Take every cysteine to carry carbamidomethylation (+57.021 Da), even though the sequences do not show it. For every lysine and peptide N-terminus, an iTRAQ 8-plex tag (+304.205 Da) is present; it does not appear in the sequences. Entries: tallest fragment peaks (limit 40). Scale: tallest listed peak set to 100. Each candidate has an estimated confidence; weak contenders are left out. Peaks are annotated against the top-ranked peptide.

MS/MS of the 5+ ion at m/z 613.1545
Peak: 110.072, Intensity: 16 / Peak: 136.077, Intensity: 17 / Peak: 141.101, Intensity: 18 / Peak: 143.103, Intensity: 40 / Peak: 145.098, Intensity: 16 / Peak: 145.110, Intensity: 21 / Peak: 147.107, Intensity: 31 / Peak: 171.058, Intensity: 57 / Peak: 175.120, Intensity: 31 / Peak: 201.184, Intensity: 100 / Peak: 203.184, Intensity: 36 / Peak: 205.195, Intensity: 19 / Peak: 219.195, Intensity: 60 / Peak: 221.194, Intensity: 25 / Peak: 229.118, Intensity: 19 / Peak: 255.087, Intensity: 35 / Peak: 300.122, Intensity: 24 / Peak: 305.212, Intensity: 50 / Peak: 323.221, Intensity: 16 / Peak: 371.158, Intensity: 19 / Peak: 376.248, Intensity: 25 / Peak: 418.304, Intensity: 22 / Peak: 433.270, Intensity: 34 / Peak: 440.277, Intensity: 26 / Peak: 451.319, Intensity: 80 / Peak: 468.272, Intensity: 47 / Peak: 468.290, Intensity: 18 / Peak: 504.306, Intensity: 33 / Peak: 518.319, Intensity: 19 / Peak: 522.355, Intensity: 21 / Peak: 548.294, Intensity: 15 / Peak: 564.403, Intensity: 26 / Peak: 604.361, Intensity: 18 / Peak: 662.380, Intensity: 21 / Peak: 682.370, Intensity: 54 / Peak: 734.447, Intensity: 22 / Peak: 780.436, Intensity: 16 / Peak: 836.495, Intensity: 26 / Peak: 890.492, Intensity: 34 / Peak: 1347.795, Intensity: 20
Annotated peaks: y1+ +K 451.319, y2+ +A 522.355, y4+ +EE 780.436, b1+ +A 376.248, b2+ +G 433.270, b3+ +A 504.306, b5+ +AS 662.380, b7+ +LD 890.492, imm(Y) 136.077, cleaved tag 305.212
Proposed sequence: AGAASLDVIQEVEYVKEEAK (confidence 90%)
Modified residues: only the fixed ones
Calculated monoisotopic mass: 3060.7111 Da
Explained intensity: 27%
Bond coverage: 8 of 19
Protein: Probable ATP-dependent RNA helicase DDX41 (Ddx41, Q91VN6)
Location: 401-420
Species: Mus musculus
Neutral mass: 3060.736 Da
Stretches of unproven order: A4-S5, L6-D7, V8-K16

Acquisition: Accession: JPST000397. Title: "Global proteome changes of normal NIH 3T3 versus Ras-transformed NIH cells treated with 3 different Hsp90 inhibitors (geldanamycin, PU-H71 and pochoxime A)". Species sampled: Mus musculus. The proteins underwent trypsin digestion. Instrument used: TripleTOF 5600.